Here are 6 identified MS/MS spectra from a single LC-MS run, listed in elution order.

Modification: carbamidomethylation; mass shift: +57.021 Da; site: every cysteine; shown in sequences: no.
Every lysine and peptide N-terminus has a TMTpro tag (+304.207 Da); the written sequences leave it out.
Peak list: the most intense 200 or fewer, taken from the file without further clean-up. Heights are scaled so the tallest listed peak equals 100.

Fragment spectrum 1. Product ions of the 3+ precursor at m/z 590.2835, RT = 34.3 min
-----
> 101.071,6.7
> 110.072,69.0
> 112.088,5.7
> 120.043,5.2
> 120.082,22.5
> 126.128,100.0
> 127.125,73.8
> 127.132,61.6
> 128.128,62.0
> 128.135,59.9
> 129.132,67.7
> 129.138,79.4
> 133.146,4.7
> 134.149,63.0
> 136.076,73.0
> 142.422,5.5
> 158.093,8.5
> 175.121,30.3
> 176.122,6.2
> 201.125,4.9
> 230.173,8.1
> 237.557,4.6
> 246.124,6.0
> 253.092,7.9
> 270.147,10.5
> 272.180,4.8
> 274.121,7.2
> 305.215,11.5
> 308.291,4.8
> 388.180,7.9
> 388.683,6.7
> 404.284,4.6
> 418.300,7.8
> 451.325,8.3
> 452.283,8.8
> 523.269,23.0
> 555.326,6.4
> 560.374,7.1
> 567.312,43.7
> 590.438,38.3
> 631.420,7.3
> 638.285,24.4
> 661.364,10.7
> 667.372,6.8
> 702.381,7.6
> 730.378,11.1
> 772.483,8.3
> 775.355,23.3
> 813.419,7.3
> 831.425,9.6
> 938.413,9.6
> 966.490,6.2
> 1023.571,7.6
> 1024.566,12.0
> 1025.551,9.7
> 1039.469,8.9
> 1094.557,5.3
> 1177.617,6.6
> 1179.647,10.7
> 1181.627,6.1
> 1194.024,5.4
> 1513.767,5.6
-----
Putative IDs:
  FDYTYHDNSFR, probability 99%
Calculated mass: 1767.8177 Da
Explained intensity: 80%
Cleavages seen: 8 of 10
Protein's organism: Mus musculus
Stretches of unproven order: N8-F10
Annotation:
tag reporter 126.128
tag reporter 129.138
tag reporter 127.125
imm(Y) 136.076
imm(H) 110.072
tag reporter 129.132
tag reporter 134.149
tag reporter 128.128
tag reporter 127.132
tag reporter 128.135
b(2) 567.312
y(1) 175.121
y(5) 638.285
y(6) 775.355
y(4) 523.269
imm(F) 120.082
whole tag 305.215
b(3) 730.378
b(4) 831.425
y(7) 938.413
y(8) 1039.469
b(1) 452.283
y(1)-NH3 158.093
internal-HD 253.092
y(6)++ 388.180
a(3) 702.381
b(4)-H2O 813.419
y(6)++ isotope 388.683
y(1) isotope 176.122
imm(R-NH3) 112.088
tag reporter 133.146

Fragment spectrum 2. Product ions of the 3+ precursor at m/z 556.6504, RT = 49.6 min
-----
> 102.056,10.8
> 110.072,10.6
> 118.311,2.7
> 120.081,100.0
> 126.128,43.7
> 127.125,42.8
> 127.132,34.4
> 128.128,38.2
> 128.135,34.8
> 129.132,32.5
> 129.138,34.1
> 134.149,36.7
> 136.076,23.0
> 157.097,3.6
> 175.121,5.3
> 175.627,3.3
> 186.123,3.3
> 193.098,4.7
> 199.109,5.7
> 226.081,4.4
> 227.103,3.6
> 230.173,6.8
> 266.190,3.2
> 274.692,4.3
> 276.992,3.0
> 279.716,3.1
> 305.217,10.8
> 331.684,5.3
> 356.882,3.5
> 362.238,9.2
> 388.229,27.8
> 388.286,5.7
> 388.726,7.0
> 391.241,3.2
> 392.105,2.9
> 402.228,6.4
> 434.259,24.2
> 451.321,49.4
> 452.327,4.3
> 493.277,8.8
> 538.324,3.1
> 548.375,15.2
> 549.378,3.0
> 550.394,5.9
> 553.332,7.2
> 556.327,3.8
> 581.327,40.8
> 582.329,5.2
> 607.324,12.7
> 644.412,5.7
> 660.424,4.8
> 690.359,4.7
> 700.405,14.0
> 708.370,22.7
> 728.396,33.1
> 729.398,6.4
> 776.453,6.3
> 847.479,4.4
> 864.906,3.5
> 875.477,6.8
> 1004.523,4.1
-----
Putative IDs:
  EFFFENVK, probability 99%
Calculated mass: 1666.9216 Da
Explained intensity: 70%
Cleavages seen: 5 of 7
Protein's organism: Mus musculus
Stretches of unproven order: F4-N6
Annotation:
imm(F) 120.081
y(1) 451.321
tag reporter 126.128
tag reporter 127.125
b(2) 581.327
tag reporter 128.128
tag reporter 134.149
tag reporter 128.135
tag reporter 127.132
tag reporter 129.138
b(3) 728.396
tag reporter 129.132
b(1) 434.259
a(3) 700.405
imm(E) 102.056
whole tag 305.217
a(2) 553.332
b(3) isotope 729.398
y(4)-NH3 776.453
y(2) 550.394
b(2) isotope 582.329
y(1) isotope 452.327

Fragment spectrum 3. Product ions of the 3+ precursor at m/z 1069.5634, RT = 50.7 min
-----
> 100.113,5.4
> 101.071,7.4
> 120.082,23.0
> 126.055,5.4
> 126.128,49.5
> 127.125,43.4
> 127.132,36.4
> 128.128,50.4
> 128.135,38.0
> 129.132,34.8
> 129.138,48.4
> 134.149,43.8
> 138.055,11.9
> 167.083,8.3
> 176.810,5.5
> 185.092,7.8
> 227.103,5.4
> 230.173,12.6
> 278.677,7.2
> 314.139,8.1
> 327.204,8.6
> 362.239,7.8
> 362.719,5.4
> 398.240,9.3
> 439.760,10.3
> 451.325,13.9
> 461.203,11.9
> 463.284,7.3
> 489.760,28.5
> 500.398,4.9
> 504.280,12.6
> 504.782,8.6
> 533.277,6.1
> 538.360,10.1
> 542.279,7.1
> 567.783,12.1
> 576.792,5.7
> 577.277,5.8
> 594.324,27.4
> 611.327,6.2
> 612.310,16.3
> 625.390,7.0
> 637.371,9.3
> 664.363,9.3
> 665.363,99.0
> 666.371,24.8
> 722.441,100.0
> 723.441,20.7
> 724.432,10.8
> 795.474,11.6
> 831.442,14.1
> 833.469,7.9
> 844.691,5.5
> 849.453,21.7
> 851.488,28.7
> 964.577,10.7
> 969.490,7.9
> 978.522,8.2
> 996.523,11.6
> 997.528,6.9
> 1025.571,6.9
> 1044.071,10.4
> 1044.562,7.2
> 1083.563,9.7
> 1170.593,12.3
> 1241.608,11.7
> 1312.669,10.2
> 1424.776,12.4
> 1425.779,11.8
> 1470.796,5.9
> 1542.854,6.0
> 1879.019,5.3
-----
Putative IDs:
  GTMAPSFSSAAGQLATPESFIEPSSK, probability 99%
Calculated mass: 3205.6462 Da
Explained intensity: 76%
Cleavages seen: 18 of 25
Protein's organism: Mus musculus
Stretches of unproven order: P5-S6, G12-T16, E18-F20
Annotation:
y(4) 722.441
b(4) 665.363
tag reporter 128.128
tag reporter 126.128
tag reporter 129.138
tag reporter 134.149
tag reporter 127.125
tag reporter 128.135
tag reporter 127.132
tag reporter 129.132
y(5) 851.488
b(3) 594.324
b(4) isotope 666.371
imm(F) 120.082
b(6) 849.453
y(4) isotope 723.441
b(6)-H2O 831.442
y(1) 451.325
y(10) 1424.776
b(9) 1170.593
y(10) isotope 1425.779
b(10) 1241.608
b(7) 996.523
y(6) 964.577
b(11) 1312.669
y(2) 538.360
b(8) 1083.563
a(4) 637.371
y(9)++ 664.363
internal-PS-H2O 167.083
b(7)-H2O 978.522
internal-PES 314.139
y(5)-H2O 833.469
internal-PS 185.092
b(1) 362.239
imm(Q) 101.071
b(2) 463.284
y(3) 625.390
b(7) isotope 997.528
internal-PE 227.103

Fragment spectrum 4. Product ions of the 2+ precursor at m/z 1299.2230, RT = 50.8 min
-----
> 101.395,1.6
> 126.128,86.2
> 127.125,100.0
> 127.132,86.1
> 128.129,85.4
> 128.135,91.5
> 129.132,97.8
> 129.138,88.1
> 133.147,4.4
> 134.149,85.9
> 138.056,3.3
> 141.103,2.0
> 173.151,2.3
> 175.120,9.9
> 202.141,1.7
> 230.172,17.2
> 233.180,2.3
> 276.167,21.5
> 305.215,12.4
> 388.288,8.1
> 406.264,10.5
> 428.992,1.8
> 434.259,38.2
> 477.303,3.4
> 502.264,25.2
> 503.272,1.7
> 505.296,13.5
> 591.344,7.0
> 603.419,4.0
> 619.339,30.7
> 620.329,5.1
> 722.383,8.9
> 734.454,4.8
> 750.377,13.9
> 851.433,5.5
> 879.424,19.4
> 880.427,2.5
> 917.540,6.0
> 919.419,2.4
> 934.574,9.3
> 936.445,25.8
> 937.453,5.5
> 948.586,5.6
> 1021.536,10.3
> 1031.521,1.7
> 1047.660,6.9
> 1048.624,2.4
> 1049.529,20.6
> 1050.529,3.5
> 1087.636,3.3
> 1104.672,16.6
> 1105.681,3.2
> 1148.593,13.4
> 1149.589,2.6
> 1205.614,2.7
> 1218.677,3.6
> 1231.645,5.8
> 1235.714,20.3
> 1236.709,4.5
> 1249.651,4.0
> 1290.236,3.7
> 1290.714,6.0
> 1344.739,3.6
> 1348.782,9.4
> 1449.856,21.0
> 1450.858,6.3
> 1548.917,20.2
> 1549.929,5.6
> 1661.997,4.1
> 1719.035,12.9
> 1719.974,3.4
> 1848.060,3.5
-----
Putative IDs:
  EANMEGIVTIMGLKPETR, probability 99%
Calculated mass: 2596.4214 Da
Explained intensity: 95%
Cleavages seen: 16 of 17
Protein's organism: Mus musculus
Stretches of unproven order: P15-E16
Annotation:
tag reporter 127.125
tag reporter 129.132
tag reporter 128.135
tag reporter 129.138
tag reporter 126.128
tag reporter 127.132
tag reporter 134.149
tag reporter 128.129
b(1) 434.259
b(3) 619.339
b(6) 936.445
y(4) 502.264
y(2) 276.167
y(10) 1449.856
b(7) 1049.529
y(8) 1235.714
y(11) 1548.917
b(5) 879.424
y(7) 1104.672
b(4) 750.377
b(2) 505.296
b(8) 1148.593
y(13) 1719.035
whole tag 305.215
a(1) 406.264
a(7) 1021.536
y(1) 175.120
y(9) 1348.782
y(5) 934.574
a(4) 722.383
a(3) 591.344
y(6) 1047.660
y(10) isotope 1450.858
y(5)-NH3 917.540
p-NH3++ 1290.714
b(9)-H2O 1231.645
y(11) isotope 1549.929
b(6) isotope 937.453
a(5) 851.433
internal-MGLK 734.454
y(8) isotope 1236.709
tag reporter 133.147
y(12) 1661.997
internal-GLK 603.419
b(9) 1249.651
y(8)-NH3 1218.677
y(14) 1848.060
b(7) isotope 1050.529
a(2) 477.303
y(7)-NH3 1087.636
y(7) isotope 1105.681
b(8) isotope 1149.589
b(5) isotope 880.427
b(6)-NH3 919.419
y(4) isotope 503.272
b(7)-H2O 1031.521

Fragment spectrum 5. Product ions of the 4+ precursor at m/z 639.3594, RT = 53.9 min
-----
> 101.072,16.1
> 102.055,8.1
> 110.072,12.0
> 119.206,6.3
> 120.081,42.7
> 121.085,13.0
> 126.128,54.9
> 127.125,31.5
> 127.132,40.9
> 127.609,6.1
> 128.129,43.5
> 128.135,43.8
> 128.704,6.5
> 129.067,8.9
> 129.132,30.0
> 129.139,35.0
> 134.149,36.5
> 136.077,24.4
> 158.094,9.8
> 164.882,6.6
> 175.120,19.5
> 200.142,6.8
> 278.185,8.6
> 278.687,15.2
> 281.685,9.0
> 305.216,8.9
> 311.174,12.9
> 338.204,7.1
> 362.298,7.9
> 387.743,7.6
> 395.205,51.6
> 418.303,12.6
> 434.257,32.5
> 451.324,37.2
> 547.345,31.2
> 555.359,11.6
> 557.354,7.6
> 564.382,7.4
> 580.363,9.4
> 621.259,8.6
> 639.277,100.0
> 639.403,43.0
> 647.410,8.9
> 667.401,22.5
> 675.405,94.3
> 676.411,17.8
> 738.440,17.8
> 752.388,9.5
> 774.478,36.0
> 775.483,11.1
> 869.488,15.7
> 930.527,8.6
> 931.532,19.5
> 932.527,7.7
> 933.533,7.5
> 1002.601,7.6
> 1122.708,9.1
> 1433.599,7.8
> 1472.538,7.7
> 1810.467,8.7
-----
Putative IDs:
  ELQVLDGANIQSIMASEK, probability 99%
Calculated mass: 2553.3969 Da
Explained intensity: 57%
Cleavages seen: 10 of 17
Protein's organism: Mus musculus
Stretches of unproven order: L5-D6, G7-I13
Annotation:
b(3) 675.405
tag reporter 126.128
tag reporter 128.135
tag reporter 128.129
tag reporter 127.132
y(1) 451.324
tag reporter 134.149
b(4) 774.478
tag reporter 129.139
b(1) 434.257
tag reporter 127.125
b(2) 547.345
tag reporter 129.132
y(3) 667.401
y(4) 738.440
b(3) isotope 676.411
imm(Q) 101.072
y(5) 869.488
b(4) isotope 775.483
y(2) 580.363
y(2)-H2O++ 281.685
a(3) 647.410
internal-GA 129.067
whole tag 305.216
imm(E) 102.055
b(6) 1002.601

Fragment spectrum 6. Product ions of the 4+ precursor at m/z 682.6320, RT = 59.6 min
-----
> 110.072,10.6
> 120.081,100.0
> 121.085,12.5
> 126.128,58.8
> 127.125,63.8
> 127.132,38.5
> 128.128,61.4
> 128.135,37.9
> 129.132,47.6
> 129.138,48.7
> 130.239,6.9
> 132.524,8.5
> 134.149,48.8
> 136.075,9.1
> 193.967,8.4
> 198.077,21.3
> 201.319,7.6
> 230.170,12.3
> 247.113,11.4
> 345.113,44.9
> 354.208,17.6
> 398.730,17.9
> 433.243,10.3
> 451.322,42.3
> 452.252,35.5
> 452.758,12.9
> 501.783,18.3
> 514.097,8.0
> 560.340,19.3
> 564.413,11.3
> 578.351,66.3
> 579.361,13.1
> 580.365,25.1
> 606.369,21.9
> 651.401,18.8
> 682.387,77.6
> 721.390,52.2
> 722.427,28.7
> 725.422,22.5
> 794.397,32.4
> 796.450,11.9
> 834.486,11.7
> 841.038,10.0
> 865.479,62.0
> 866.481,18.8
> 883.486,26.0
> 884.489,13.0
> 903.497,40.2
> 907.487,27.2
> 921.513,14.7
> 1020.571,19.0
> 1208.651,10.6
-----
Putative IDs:
  MGIDISVLMGANIASEVAAEK, probability 90%
Calculated mass: 2726.4844 Da
Explained intensity: 46%
Cleavages seen: 9 of 20
Protein's organism: Mus musculus
Stretches of unproven order: M1-I3, L8-V17
Annotation:
tag reporter 127.125
tag reporter 128.128
tag reporter 126.128
b(4) 721.390
tag reporter 134.149
tag reporter 129.138
tag reporter 129.132
y(1) 451.322
b(6)-H2O 903.497
tag reporter 127.132
tag reporter 128.135
y(4) 722.427
y(2) 580.365
b(3) 606.369
b(7) 1020.571
y(3) 651.401
b(6) 921.513
b(5) 834.486

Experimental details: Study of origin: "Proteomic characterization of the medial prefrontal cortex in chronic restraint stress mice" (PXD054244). Species of origin: Mus musculus. Medial prefrontal cortex lysed in SDS buffer with protease inhibitors, reduced with DTT, alkylated with iodoacetamide, acetone precipitated, digested, TMT labelled; LC-MS/MS on Orbitrap Fusion Lumos. Experimental condition: material: medial prefrontal cortex. Proteolysis: trypsin. Instrument used: Orbitrap Fusion Lumos.